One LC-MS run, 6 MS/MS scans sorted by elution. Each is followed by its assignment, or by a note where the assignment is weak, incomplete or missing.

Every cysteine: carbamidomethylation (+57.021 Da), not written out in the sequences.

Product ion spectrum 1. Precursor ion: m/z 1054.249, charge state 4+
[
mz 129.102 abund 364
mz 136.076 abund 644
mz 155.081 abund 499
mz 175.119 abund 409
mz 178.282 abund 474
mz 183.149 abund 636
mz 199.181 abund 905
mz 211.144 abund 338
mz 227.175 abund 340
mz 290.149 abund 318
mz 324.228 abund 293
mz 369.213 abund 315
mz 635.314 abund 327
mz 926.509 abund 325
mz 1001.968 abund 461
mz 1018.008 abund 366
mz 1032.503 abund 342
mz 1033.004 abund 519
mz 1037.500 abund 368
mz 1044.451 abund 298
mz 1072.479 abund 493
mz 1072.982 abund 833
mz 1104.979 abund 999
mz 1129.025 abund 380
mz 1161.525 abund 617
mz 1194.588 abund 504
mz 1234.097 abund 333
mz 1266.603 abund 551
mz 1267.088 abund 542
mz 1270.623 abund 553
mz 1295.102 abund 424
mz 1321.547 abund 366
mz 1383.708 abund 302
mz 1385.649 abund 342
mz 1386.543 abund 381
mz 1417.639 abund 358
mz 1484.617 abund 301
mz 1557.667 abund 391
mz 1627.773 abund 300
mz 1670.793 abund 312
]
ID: IIGATAHYVNDNLDEGPIIMQDVIHVDHTYTAEDM[Oxidation]MR
Est. probability: 0.30
Alternative assignments: IIGATAHYVNDNLDEGPIIMQDVIHVDHTYTAEDMM[Oxidation]R, probability 0.25
Positional isomers that this scan does not fully resolve.
Identified fragments under the best match:
  199.18 a2
  136.08 Y immonium
  175.12 y1
  1557.67 y13-CH4SO
  1321.55 y11-CH4SO
  227.18 b2
  635.31 b12++
  926.51 b9
  1484.62 y12

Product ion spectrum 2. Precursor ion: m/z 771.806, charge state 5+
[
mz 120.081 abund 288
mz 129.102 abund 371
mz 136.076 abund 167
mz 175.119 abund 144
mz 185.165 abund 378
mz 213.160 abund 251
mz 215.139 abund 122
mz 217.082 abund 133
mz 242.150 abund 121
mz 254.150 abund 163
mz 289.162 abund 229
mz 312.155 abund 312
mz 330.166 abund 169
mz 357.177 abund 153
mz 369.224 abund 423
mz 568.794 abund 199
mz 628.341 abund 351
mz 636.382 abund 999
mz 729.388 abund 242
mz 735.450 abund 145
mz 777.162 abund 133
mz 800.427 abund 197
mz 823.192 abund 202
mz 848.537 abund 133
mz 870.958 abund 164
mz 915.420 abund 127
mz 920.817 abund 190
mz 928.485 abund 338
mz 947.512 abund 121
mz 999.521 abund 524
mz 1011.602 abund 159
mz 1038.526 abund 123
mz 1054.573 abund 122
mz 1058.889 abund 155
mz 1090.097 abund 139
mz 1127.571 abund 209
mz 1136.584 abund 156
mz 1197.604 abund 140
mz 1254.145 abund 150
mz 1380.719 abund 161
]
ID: VLVIHYTADDFDSSLATLTDKQVSSHYLVPAVPPR
Est. probability: 0.90
Alternative assignments: none close
Calculated mass: 3853.9891 Da
Intensity explained: 49%
Organism: Escherichia coli
Identified fragments:
  636.38 y6
  369.22 y3
  185.17 a2
  312.16 int(LTD-H2O)
  120.08 F immonium
  213.16 b2
  1127.57 b10
  330.17 int(LTD)
  136.08 Y immonium
  1011.60 y9
  735.45 y7
  175.12 y1
  1090.10 y20++
  848.54 y8
  217.08 int(TD)
  215.14 int(TL)
  1054.57 y19++
  947.51 y17++

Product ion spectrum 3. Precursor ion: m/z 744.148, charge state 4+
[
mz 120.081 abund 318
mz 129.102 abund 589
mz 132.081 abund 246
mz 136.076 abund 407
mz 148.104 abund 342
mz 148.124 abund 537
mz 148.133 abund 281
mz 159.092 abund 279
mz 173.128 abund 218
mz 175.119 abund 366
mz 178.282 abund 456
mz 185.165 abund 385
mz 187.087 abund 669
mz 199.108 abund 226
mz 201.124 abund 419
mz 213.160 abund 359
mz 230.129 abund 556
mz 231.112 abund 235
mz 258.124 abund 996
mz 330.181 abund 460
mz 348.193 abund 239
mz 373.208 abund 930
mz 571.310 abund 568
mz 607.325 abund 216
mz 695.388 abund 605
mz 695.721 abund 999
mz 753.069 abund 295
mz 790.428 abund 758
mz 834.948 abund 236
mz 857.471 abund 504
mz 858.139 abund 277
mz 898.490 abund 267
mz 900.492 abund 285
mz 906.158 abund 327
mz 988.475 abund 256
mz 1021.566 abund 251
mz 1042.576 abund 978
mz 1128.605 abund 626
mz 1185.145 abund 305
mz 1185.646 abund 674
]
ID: AWFTVLGDPLTRYEGQIKDVLPTPEK
Est. probability: 0.90
Alternative assignments: none close
Calculated mass: 2972.5648 Da
Intensity explained: 70%
Organism: Escherichia coli
Identified fragments:
  695.72 y18+++ iso1
  258.12 b2
  1042.58 y18++
  373.21 y3
  790.43 y21+++
  1185.65 y21++ iso1
  1128.61 y20++
  695.39 y18+++
  129.10 y1-H2O
  571.31 y5
  230.13 a2
  330.18 int(FTV-H2O)
  201.12 int(TV)
  136.08 Y immonium
  185.17 int(VL-CO)
  213.16 int(VL)
  906.16 y24+++
  120.08 F immonium
  1185.15 y21++
  159.09 W immonium
  898.49 y8
  348.19 int(FTV)
  199.11 int(PT)
  173.13 int(TV-CO)

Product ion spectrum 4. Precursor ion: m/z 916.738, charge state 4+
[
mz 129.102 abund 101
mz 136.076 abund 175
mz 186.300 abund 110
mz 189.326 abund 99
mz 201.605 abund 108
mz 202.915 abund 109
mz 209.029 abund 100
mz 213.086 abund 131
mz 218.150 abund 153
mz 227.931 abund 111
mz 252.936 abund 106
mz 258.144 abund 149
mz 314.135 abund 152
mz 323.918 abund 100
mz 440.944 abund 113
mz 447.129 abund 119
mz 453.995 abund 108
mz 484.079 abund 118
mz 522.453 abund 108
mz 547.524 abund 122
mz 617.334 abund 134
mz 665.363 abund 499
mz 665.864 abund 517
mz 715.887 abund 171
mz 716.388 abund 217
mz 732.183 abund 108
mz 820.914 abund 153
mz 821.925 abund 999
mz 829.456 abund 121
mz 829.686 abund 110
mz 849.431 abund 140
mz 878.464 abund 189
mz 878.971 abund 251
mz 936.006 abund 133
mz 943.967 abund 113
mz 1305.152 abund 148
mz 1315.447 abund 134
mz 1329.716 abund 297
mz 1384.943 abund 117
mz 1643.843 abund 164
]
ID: LKFSGDSLGDLYELTGVLLPDTPPFETDGRLVAK
Est. probability: 0.60
Alternative assignments: none close
Identified fragments:
  821.93 y15++
  665.86 y12++ iso1
  665.36 y12++
  1329.72 y12
  878.97 y16++ iso1
  716.39 y13++ iso1
  878.46 y16++
  136.08 Y immonium
  715.89 y13++
  218.15 y2
  314.14 int(PDT)
  258.14 int(SLG)
  129.10 y1-H2O

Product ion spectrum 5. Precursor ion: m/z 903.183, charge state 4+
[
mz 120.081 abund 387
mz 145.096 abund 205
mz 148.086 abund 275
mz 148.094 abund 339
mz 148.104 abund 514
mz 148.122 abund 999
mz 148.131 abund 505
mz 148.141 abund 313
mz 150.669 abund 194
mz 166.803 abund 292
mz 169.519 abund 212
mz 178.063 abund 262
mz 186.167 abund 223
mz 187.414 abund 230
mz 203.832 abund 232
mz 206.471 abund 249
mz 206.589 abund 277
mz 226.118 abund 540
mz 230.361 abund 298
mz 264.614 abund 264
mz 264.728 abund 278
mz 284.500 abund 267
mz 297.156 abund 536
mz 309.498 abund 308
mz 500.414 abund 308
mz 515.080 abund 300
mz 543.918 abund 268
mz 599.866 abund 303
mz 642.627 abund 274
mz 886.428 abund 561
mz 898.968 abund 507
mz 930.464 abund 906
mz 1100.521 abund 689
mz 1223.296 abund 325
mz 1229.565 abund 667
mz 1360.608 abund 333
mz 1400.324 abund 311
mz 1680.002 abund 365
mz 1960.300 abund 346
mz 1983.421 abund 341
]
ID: SEAEREAIVDEMFATAPQAMAMM[Oxidation]AELAIRGPEK
Est. probability: 0.25
Alternative assignments: SEAEREAIVDEMFATAPQAMAM[Oxidation]MAELAIRGPEK, probability 0.25; SEAEREAIVDEMFATAPQAM[Oxidation]AMMAELAIRGPEK, probability 0.10
Positional isomers that this scan does not fully resolve.
Identified fragments under the best match:
  930.46 y17++
  1100.52 b10
  1229.57 b11
  886.43 b8
  297.16 int(APQ)
  120.08 F immonium
  1360.61 b12

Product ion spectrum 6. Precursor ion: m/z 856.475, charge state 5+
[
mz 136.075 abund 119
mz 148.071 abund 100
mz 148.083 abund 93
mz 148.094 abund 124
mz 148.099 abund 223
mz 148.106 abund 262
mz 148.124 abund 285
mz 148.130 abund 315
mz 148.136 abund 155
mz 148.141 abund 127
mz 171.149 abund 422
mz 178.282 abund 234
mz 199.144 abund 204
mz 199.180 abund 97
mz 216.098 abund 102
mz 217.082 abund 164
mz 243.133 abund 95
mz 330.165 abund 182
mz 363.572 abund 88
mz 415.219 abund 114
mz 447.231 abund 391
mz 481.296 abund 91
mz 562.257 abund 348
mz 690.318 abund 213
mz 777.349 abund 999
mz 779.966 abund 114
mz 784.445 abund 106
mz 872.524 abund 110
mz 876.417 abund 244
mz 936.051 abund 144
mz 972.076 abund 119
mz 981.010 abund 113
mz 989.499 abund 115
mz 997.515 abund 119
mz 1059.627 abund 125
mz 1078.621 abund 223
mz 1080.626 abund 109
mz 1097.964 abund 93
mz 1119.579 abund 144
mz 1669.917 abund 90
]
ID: VVSELLELVKPTHLALQAVDLNTLINHSLQLVSQDANSR
Est. probability: 0.90
Alternative assignments: none close
Calculated mass: 4277.3383 Da
Intensity explained: 56%
Organism: Escherichia coli
Identified fragments:
  777.35 y7
  171.15 a2
  447.23 y4
  562.26 y5
  876.42 y8
  1078.62 b20++
  690.32 y6
  199.14 b2
  330.17 int(SEL)
  217.08 int(SE)
  936.05 b17++
  1119.58 y20++
  989.50 y9
  415.22 b4
  779.97 b14++
  216.10 int(NT)
  243.13 int(EL)

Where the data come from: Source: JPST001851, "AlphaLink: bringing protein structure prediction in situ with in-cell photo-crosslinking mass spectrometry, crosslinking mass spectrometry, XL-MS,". Sample: Escherichia coli. Photo-leucine labelled E. coli UV-crosslinked in cells; membrane enrichment, SDS-PAGE in-gel trypsin digestion, SCX then SEC fractionation; C18 nanoLC on Orbitrap Fusion Lumos, DDA, decision-tree HCD, Orbitrap MS2. Sample details: run type: fraction series; strain: K12; material: cells; treatment: photo-leucine labelling and in-cell UV crosslinking; dose: 0.75 mM photo-leucine; time: 22 h growth; medium: M9 minimal medium with 0.2% glucose; extract: membrane fraction, crosslinked peptides enriched by SCX and SEC; fraction: SCX18_SEC6. Enzymatic digestion was performed using trypsin. Data acquired on Orbitrap Fusion Lumos.